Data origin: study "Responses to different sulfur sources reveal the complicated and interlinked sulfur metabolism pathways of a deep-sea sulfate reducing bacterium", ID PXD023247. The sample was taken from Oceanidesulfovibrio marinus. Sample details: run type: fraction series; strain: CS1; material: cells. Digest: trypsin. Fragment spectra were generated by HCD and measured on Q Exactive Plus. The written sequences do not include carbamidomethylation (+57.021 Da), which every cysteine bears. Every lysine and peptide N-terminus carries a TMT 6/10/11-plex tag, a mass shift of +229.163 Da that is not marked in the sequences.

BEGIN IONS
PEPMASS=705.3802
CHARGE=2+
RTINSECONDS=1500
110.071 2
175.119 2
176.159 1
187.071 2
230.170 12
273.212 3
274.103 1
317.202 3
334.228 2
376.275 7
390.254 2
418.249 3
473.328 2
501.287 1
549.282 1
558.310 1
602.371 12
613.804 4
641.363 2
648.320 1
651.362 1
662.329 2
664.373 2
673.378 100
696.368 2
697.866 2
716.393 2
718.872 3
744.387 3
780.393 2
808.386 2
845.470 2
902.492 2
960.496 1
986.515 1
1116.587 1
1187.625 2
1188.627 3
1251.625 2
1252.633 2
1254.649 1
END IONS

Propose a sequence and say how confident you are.
STM(+15.99)GWPEK (highly likely)

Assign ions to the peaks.
precursor-CH4SO++ = 673.378; tag ion = 230.170; y3+ = 602.371; y1+ = 376.275; b5-CH4SO+ = 744.387; b1+ = 317.202; b2+ = 418.249; b5+ = 808.386; y5+ = 845.470; precursor-H2O++ = 696.368; a5+ = 780.393; a2+ = 390.254; b4-CH4SO+ = 558.310; b3-CH4SO+ = 501.287

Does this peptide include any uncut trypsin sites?
None were missed.

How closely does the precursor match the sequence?
Theoretical m/z 705.3786; mass error +2.3 ppm.

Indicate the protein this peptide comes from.
Valine--tRNA ligase (valS, A0ABX6NJ08), residues 470 to 477.